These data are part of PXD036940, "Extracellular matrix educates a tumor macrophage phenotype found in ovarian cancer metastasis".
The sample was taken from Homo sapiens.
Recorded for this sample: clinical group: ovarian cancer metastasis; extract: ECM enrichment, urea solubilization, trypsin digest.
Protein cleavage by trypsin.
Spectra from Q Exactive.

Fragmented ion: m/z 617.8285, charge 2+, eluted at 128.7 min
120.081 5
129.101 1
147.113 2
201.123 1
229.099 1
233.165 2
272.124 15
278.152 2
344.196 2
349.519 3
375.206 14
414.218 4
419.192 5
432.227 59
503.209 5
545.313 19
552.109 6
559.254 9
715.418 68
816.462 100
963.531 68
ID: (+43.01)-DIFTGLIGPMK
ID confidence: 0.85
Alternative assignments: n/a
Chemical formula: C56H91N13O16S
Calculated mass: 1233.6427 Da
Error: -0.2 ppm
Protein: Ceruloplasmin (CP, P00450)
Protein's organism: Homo sapiens
Observed mass: 1233.642 Da
Peak labels: 816.462 = y(8) | 715.418 = y(7) | 963.531 = y(9) | 432.227 = y(4) | 545.313 = y(5) | 272.124 = b(2) | 375.206 = y(3) | 559.254 = b(5)-H2O | 419.192 = b(3) | 120.081 = imm. F | 414.218 = y(4)-H2O | 278.152 = y(2) | 147.113 = y(1) | 129.101 = y(1)-H2O | 229.099 = internal PM